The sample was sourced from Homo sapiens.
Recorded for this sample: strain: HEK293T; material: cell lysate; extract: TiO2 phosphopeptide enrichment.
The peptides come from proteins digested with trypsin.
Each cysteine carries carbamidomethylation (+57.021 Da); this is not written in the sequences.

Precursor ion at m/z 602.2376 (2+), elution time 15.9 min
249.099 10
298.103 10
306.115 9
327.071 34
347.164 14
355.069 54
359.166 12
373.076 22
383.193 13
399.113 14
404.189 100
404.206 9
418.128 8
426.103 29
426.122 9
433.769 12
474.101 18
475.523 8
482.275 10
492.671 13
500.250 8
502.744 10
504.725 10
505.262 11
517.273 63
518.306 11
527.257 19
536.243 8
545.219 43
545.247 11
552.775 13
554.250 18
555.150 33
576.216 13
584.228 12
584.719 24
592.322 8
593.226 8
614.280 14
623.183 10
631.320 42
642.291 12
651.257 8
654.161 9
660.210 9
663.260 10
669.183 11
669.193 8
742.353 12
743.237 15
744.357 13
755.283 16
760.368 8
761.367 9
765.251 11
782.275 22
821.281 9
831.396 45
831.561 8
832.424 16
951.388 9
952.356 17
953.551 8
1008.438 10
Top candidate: EY[Phospho]AENIGDGR
Reliability: confident
Next best: n/a
Modified residues: phosphorylation on Y2
Formula: C46H71N14O22P
Calculated mass: 1202.4605 Da
Error: +0.1 ppm
Explained intensity: 44%
Cleavages seen: 6 of 9
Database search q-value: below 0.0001
Protein match: Beta-catenin-like protein 1 (CTNNBL1, Q8WYA6)
Position in protein: 535-544
Species: Homo sapiens
Neutral mass: 1202.461 Da
Order taken from the database: E1-Y2, D8-R10
Peak labels: 347.16 [y3], 404.19 [y4], 517.27 [y5], 631.32 [y6], 760.37 [y7], 831.40 [y8], 373.08 [b2], 500.25 [y5-NH3], 614.28 [y6-NH3], 742.35 [y7-H2O], 355.07 [b2-H2O], 426.10 [b3-H2O], 555.15 [b4-H2O], 669.19 [b5-H2O], 782.28 [b6-H2O], 593.23 [precursor-H2O 2+]